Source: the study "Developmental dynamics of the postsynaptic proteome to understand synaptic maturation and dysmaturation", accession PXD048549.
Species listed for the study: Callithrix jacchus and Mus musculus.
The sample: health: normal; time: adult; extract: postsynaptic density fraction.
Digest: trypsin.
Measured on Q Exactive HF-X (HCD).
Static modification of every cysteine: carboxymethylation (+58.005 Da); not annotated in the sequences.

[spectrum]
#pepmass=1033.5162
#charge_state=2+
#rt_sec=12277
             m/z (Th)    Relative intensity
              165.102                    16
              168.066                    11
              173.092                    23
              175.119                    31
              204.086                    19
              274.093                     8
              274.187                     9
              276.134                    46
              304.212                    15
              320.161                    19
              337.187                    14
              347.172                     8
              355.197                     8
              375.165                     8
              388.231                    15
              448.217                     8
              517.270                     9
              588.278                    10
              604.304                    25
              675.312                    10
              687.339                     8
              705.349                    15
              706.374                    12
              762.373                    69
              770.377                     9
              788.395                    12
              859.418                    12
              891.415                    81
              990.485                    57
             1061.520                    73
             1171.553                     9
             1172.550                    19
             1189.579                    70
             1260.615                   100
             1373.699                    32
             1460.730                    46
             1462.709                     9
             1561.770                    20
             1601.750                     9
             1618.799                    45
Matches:
- TAFQGTSLAQAVEGTSENVR [0.99]
Mass error: +5.0 ppm; Intensity explained: 85%; Bond coverage: 18 of 19; Taxon: Callithrix jacchus; Peptide ends: one end was not made by the enzyme
Peak identities: b2 = 173.09, y1 = 175.12, y2 = 274.19, internal FQ = 276.13, b3 = 320.16, internal AFQ = 347.17, y3 = 388.23, b4 = 448.22, y4 = 517.27, b6-H2O = 588.28, y5 = 604.30, b7-H2O = 675.31, y6-H2O = 687.34, y6 = 705.35, y7 = 762.37, b8-H2O = 788.40, y8 = 891.42, y9 = 990.49, y10 = 1061.52, y11-NH3 = 1172.55, y11 = 1189.58, y12 = 1260.62, y13 = 1373.70, y14 = 1460.73, b15 = 1462.71, y15 = 1561.77, y16 = 1618.80